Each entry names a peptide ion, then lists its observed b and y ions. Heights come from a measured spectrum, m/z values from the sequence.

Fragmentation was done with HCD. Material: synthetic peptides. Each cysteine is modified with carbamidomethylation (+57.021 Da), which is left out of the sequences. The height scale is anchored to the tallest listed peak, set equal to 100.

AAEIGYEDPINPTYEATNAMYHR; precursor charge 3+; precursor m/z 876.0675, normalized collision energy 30
143.081 62 b2
175.119 13 y1
238.124 1 y3^2+
272.124 100 b3
312.178 11 y2
385.208 10 b4
442.230 10 b5
475.241 14 y3
482.227 1 y8^2+
605.293 5 b6
606.282 13 y4
628.280 2 y10^2+
677.319 11 y5
678.804 3 y11^2+
727.330 22 y12^2+
734.336 2 b7
784.352 16 y13^2+
791.362 12 y6
840.894 2 y14^2+
849.362 3 b8
889.420 40 y15^2+
892.409 17 y7
946.415 2 b9
946.933 11 y16^2+
963.447 24 y8
1011.455 7 y17^2+
1059.499 2 b10
1092.489 26 y9
1092.986 2 y18^2+
1121.497 11 y19^2+
1173.542 2 b11
1178.039 2 y20^2+
1255.552 17 y10
1356.600 7 y11
1453.653 69 y12
1567.696 20 y13
1680.780 2 y14
1777.833 4 y15

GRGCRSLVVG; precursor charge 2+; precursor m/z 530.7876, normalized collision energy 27
175.108 40 y2
214.130 24 b2
294.145 17 b5^2+
337.661 18 b6^2+
394.203 9 b7^2+
443.737 44 b8^2+
493.272 100 b9^2+
674.315 18 b6
790.424 7 y7
847.445 45 y8

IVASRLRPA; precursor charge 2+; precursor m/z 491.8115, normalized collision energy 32
187.108 19 y2
213.160 31 b2
385.735 4 y7^2+
398.761 37 b7^2+
435.269 6 y8^2+
456.293 100 y4
527.330 6 b5
770.463 8 y7

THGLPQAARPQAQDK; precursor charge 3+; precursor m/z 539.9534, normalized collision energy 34
147.113 30 y1
231.121 2 y4^2+
239.114 49 b2
262.140 15 y2
296.135 24 b3
353.188 2 b7^2+
409.219 11 b4
461.235 5 y4
492.765 2 y9^2+
506.272 35 b5
556.794 6 y10^2+
579.312 2 b11^2+
589.294 2 y5
605.320 100 y11^2+
614.831 2 b12^2+
661.862 5 y12^2+
678.860 2 b13^2+
686.347 9 y6
690.373 40 y13^2+
913.485 6 y8
984.522 9 y9
1112.581 3 y10
1209.633 4 y11

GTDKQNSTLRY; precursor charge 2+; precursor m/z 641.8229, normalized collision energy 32
159.076 5 b2
182.081 2 y1
274.103 2 b3
338.182 11 y2
366.170 2 b7^2+
402.198 7 b4
441.227 1 y7^2+
451.266 7 y3
473.235 1 b9^2+
505.275 31 y8^2+
530.257 15 b5
551.286 20 b10^2+
552.314 13 y4
562.788 19 y9^2+
613.312 7 y10^2+
639.346 30 y5
644.300 5 b6
731.332 2 b7
753.389 81 y6
832.380 1 b8
881.448 100 y7
945.464 2 b9
1009.543 10 y8
1124.569 9 y9

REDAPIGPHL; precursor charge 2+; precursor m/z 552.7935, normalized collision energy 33
132.102 5 y1
269.161 19 y2
285.138 12 b5^2+
286.151 2 b2
341.680 3 b6^2+
366.214 14 y3
370.190 11 b7^2+
401.178 21 b3
418.717 1 b8^2+
423.235 17 y4
472.215 16 b4
487.246 37 b9^2+
536.319 1 y5
569.268 4 b5
633.372 5 y6
682.352 28 b6
704.409 8 y7
739.373 100 b7
819.436 2 y8
836.426 9 b8
948.479 2 y9

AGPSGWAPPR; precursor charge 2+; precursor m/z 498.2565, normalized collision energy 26
129.066 2 b2
175.119 3 y1
226.119 2 b3
272.172 4 y2
313.151 5 b4
313.674 1 y5^2+
369.224 51 y3
370.172 7 b5
385.701 1 y7^2+
434.227 100 y8^2+
440.262 41 y4
462.738 19 y9^2+
556.251 12 b6
626.341 26 y5
627.289 10 b7
683.362 37 y6
724.341 1 b8
770.394 21 y7
821.394 1 b9
867.447 4 y8
924.469 1 y9

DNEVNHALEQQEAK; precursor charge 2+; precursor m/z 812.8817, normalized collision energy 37
147.113 44 y1
218.150 55 y2
230.077 100 b2
347.193 17 y3
359.120 92 b3
423.222 1 y7^2+
447.209 1 b8^2+
458.188 7 b4
475.251 12 y4
511.731 3 b9^2+
527.270 10 y9^2+
572.231 5 b5
575.760 5 b10^2+
584.291 5 y10^2+
603.310 16 y5
633.826 2 y11^2+
639.789 2 b11^2+
704.310 1 b12^2+
709.290 27 b6
732.352 20 y6
755.368 1 y13^2+
780.327 34 b7
845.436 26 y7
893.411 22 b8
916.473 30 y8
1022.454 23 b9
1053.532 17 y9
1150.512 15 b10
1167.575 15 y10
1266.644 3 y11
1278.571 5 b11
1407.614 3 b12
1478.651 1 b13

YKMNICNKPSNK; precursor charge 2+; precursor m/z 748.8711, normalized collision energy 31
147.113 7 y1
261.156 14 y2
292.166 65 b2
348.188 12 y3
423.206 35 b3
424.208 7 y7^2+
445.241 100 y4
480.750 2 y8^2+
537.249 9 b4
537.772 8 y9^2+
573.336 16 y5
603.292 50 y10^2+
650.333 24 b5
667.339 46 y11^2+
675.818 7 b11^2+
687.378 14 y6
810.364 7 b6
847.409 60 y7
924.407 8 b7
960.493 27 y8
1052.502 30 b8
1074.536 54 y9
1205.577 92 y10
1236.586 3 b10
1350.629 3 b11